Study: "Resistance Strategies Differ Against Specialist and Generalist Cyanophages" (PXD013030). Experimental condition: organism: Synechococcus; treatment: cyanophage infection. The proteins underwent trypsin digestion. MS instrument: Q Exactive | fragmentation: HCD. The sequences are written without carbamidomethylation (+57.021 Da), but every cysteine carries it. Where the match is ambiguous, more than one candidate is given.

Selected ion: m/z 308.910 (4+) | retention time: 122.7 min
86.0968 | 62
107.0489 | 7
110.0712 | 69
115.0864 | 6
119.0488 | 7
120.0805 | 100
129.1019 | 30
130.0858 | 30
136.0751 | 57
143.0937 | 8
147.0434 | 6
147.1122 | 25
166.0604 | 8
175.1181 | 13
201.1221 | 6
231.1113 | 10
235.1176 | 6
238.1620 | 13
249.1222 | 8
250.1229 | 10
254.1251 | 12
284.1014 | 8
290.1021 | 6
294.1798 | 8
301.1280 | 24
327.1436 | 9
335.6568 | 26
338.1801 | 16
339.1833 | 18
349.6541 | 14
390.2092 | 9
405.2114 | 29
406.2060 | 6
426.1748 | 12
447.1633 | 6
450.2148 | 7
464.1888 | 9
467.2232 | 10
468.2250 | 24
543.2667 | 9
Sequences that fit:
1. YHYPHLQFK (0.99)
Calculated monoisotopic mass: 1231.6138 Da; Stretches of unproven order: Y1-H2, P4-H5, L6-Q7
Fragment assignments:
m/z 86.0968: Imm-L/I
m/z 110.0712: Imm-H
m/z 120.0805: Imm-F
m/z 129.1019: y1-H2O
m/z 130.0858: y1-NH3
m/z 136.0751: Imm-Y
m/z 147.1122: y1
m/z 235.1176: int(PH)
m/z 294.1798: y2
m/z 301.1280: b2
m/z 349.6541: b5 2+
m/z 405.2114: y3-NH3
m/z 464.1888: b3